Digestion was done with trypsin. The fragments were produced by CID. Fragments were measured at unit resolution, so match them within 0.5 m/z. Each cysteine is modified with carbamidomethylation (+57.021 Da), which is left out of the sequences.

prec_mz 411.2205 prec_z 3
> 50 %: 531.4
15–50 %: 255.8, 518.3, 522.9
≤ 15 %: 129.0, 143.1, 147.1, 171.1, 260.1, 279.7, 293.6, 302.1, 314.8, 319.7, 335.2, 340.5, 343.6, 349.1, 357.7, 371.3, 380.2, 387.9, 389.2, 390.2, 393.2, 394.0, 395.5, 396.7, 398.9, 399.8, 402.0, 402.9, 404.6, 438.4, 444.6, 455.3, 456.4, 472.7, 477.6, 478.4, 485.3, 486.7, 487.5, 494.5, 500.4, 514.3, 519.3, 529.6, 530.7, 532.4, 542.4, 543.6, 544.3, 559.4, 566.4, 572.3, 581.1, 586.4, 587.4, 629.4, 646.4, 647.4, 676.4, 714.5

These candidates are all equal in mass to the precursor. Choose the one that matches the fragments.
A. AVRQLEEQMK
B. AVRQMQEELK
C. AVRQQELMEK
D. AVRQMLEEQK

B - AVRQMQEELK.

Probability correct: 99%
Assigned peaks:
531.4,y8^2
518.3,y4
357.7,b6^2
646.4,y5
581.1,y9^2
486.7,b8^2
389.2,y3
260.1,y2
143.1,a2
519.3,y4 M+1
171.1,b2
586.4,b5
293.6,b5^2
647.4,y5 M+1
455.3,b4
390.2,y3 M+1
587.4,b5 M+1